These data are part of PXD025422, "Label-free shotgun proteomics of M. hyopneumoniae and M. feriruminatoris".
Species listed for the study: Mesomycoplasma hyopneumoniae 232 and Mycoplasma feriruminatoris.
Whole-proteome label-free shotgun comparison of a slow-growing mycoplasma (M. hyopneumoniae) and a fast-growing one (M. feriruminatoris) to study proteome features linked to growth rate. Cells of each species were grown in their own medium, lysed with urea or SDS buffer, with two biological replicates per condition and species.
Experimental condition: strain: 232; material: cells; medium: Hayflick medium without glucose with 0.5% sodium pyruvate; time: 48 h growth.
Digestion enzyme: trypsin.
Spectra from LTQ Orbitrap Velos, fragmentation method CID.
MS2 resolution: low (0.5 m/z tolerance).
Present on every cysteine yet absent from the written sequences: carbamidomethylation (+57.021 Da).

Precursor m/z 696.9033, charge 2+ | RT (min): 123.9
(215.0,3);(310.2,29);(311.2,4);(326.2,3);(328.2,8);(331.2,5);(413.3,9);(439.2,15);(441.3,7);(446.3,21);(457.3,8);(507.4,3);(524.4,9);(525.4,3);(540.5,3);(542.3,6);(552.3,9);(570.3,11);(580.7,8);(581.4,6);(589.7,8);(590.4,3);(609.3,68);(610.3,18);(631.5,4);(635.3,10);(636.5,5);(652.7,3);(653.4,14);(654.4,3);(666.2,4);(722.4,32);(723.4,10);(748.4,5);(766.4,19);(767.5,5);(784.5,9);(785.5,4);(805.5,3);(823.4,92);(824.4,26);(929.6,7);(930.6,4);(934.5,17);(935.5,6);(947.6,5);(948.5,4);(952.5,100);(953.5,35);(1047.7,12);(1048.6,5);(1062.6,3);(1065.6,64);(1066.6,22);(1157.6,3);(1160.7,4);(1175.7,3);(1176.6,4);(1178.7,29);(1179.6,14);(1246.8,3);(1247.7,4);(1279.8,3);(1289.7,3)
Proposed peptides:
1. LTILETLYDLAK: 99%
Modifications: none | Chemical formula: C65H109N13O20 | Theoretical neutral mass: 1391.7912 Da | Mass error: +0.6 ppm | Matched intensity: 86% | Bonds covered: 11 of 11 | Organism: Mesomycoplasma hyopneumoniae | Precursor neutral mass: 1391.792 Da | Residues whose order the peaks leave open: none
Fragment annotation:
mz,ion
215.0,b2
310.2,b3-H2O
328.2,b3
331.2,y3
413.3,a4
441.3,b4
446.3,y4
524.4,y9-H2O^2
542.3,a5
552.3,b5-H2O
570.3,b5
609.3,y5
610.3,y5 13C
653.4,b6-H2O
654.4,b6-H2O 13C
722.4,y6
723.4,y6 13C
766.4,b7-H2O
767.5,b7-H2O 13C
784.5,b7
785.5,b7 13C
805.5,y7-H2O
823.4,y7
824.4,y7 13C
929.6,b8-H2O
934.5,y8-H2O
947.6,b8
948.5,b8 13C
952.5,y8
953.5,y8 13C
1047.7,y9-H2O
1062.6,b9
1065.6,y9
1066.6,y9 13C
1157.6,b10-H2O
1160.7,y10-H2O
1175.7,b10
1178.7,y10
1179.6,y10 13C
1246.8,b11
1279.8,y11